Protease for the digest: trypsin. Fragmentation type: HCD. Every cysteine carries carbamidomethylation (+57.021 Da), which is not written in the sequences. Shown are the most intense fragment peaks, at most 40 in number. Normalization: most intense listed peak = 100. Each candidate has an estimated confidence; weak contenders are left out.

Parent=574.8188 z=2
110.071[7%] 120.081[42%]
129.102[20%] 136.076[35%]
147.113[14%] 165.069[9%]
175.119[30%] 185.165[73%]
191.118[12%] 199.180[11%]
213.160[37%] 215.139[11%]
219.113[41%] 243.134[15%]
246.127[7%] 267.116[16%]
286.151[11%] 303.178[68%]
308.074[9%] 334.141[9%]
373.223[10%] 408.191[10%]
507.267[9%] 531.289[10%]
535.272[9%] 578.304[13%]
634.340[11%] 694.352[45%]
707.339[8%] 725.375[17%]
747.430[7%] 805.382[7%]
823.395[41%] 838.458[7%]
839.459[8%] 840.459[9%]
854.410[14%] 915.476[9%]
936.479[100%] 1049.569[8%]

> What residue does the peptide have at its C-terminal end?
R (arginine).

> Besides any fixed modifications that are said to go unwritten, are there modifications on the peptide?
Negative.

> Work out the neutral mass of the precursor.
Computed: 1147.623 Da. Method: (m/z − 1.00728) × 2.

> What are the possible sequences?
1) VILEYLDQR (high, 99%)

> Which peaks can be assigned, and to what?
m/z 175.119: y(1)
m/z 303.178: y(2)
m/z 531.289: y(4)
m/z 694.352: y(5)
m/z 823.395: y(6)
m/z 936.479: y(7)
m/z 1049.569: y(8)
m/z 213.160: b(2)
m/z 286.151: y(2)-NH3
m/z 805.382: y(6)-H2O
m/z 185.165: a(2)
m/z 215.139: internal LE-CO
m/z 243.134: internal LE
m/z 136.076: imm(Y)

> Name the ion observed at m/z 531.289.
Ion: y(4). m/z: 531.289. Corresponds to the last 4 residues (LDQR), charge 1+.

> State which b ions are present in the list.
b2.